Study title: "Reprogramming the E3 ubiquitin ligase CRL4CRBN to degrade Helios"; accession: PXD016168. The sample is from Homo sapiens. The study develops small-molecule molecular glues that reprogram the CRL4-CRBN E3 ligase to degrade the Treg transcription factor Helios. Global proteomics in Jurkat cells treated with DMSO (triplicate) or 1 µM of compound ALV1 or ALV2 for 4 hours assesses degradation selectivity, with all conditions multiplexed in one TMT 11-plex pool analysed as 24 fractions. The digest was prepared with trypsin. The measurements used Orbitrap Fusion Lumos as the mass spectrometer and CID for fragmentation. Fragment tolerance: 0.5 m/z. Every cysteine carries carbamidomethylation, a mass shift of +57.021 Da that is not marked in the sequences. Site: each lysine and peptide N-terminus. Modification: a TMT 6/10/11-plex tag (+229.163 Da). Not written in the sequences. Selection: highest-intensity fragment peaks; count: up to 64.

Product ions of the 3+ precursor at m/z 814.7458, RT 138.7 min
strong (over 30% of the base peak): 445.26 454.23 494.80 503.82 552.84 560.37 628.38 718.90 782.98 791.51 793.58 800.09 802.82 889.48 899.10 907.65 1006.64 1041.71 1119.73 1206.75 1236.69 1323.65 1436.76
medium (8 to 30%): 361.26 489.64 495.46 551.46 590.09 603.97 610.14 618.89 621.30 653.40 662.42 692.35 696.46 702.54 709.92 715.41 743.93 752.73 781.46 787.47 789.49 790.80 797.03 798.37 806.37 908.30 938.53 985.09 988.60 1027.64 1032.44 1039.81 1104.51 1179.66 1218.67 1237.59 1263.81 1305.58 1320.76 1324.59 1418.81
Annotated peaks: 361.26 -> y3 +ADR; 628.38 -> y6 +PGI; 791.51 -> y7 +Y; 938.53 -> y8 +M[Oxidation]; 1179.66 -> y11 +GT[Dehydrated]T; 1236.69 -> y12 +G; 618.89 -> y12^2; 1323.65 -> y13 +S; 662.42 -> y13^2; 1436.76 -> y14 +L; 718.90 -> y14^2; 621.30 -> b3 +DLY; 692.35 -> b4 +A; 806.37 -> b5 +N; 907.65 -> b6 +T; 1006.64 -> b7 +V; 1119.73 -> b8 +L; 1206.75 -> b9 +S; 1263.81 -> b10 +G; 1320.76 -> b11 +G; 702.54 -> b12^2 +T[Dehydrated]; 908.30 -> b15^2 +TM[Oxidation]Y; 985.09 -> b17^2 +PG; 1041.71 -> b18^2 +I; 1218.67 -> y12-H2O; 653.40 -> y13-H2O^2; 709.92 -> y14-H2O^2; 789.49 -> b5-NH3; 988.60 -> b7-H2O; 899.10 -> b15-H2O^2; 1237.59 -> y12 isotope; 1324.59 -> y13 isotope
Proposed peptides:
1. DLYANTVLSGGT[Dehydrated]TM[Oxidation]YPGIADR | 60%
2. DLYANTVLSGGTT[Dehydrated]M[Oxidation]YPGIADR | 25%
These differ only in where the modification sits.
Neutral mass: 2441.216 Da